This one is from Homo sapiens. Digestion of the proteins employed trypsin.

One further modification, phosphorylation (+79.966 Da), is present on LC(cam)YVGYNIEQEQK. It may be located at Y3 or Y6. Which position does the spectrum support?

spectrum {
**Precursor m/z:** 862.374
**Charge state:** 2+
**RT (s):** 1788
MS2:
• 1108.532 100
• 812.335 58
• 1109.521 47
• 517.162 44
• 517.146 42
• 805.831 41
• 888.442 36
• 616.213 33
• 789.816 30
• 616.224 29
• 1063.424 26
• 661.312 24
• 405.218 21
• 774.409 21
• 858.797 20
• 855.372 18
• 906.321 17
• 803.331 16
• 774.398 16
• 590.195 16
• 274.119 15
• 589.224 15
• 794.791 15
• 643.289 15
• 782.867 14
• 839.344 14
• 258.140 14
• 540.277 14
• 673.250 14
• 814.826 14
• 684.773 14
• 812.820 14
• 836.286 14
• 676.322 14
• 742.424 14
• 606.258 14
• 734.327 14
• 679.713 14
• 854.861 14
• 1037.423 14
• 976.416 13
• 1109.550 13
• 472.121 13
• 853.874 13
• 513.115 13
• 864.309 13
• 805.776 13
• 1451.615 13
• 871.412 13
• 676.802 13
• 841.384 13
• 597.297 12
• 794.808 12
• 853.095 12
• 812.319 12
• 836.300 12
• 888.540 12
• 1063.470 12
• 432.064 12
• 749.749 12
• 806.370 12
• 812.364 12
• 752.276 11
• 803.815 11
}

Y3 accounts for b3 at 517.146, b4 at 616.224 and y9 at 1108.532, which Y6 cannot do. The modification is placed on Y3, which gives LC(cam)Y(ph)VGYNIEQEQK.

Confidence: 99%
Marked peaks: 258.14 (y2-NH3) | 274.12 (b2) | 517.15 (b3) | 616.22 (b4) | 661.31 (y5) | 673.25 (b5) | 774.40 (y6) | 805.83 (y12 2+) | 836.30 (b6) | 853.87 (precursor-NH3 2+) | 871.41 (y7-NH3) | 888.44 (y7) | 1063.42 (b8) | 1108.53 (y9)